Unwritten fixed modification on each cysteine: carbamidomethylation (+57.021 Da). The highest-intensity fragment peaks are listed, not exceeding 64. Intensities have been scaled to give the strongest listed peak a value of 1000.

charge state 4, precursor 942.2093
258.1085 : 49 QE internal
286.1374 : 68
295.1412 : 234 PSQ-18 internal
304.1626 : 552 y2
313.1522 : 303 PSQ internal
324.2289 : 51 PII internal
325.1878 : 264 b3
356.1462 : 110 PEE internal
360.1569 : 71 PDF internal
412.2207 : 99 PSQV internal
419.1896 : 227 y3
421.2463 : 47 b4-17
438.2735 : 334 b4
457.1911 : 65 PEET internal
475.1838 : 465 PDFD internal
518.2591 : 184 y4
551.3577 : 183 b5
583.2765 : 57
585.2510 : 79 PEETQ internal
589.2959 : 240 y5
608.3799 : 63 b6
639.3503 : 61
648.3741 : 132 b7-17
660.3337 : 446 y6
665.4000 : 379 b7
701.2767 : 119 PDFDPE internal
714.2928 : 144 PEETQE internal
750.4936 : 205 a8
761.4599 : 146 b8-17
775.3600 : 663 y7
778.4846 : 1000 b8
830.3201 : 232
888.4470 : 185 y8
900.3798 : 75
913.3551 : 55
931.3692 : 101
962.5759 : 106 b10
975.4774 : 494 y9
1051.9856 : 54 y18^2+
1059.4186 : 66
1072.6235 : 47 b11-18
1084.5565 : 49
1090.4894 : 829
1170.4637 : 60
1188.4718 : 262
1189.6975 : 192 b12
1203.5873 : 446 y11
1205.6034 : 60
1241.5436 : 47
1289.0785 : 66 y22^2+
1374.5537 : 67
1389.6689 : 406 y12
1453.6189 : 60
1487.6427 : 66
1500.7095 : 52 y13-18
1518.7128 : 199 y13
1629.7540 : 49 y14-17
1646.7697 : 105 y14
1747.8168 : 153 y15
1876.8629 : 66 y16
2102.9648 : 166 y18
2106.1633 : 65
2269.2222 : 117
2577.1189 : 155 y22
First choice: NPIIIGGLPSQVPDFDPEETQEWLDSLDAAVDER
Certainty: secure, 99%
PTMs: none; Formula: C166H253N41O59; Precursor error: +0.6 ppm; Explained intensity: 80%; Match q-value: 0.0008; Source protein: Pyruvate dehydrogenase E1 component (aceE1, A0ABY3Z6V9); Position in protein: 8-41; Measured neutral mass: 3764.808 Da; Residues the ladder does not order: N1-I3, P9-S10, Q11-V12, P13-D16, P17-E18, L24-D25, E33-R34

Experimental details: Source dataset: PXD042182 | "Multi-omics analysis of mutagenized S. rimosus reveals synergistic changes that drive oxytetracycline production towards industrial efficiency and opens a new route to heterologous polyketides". Derived from Streptomyces rimosus subsp. rimosus. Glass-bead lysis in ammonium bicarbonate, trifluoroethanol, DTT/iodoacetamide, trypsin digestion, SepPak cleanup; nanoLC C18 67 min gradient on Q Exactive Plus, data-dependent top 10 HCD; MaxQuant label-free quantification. Sample conditions: material: cells. Digestion enzyme: trypsin. Charge deconvolution was applied to those fragments whose charge was readable.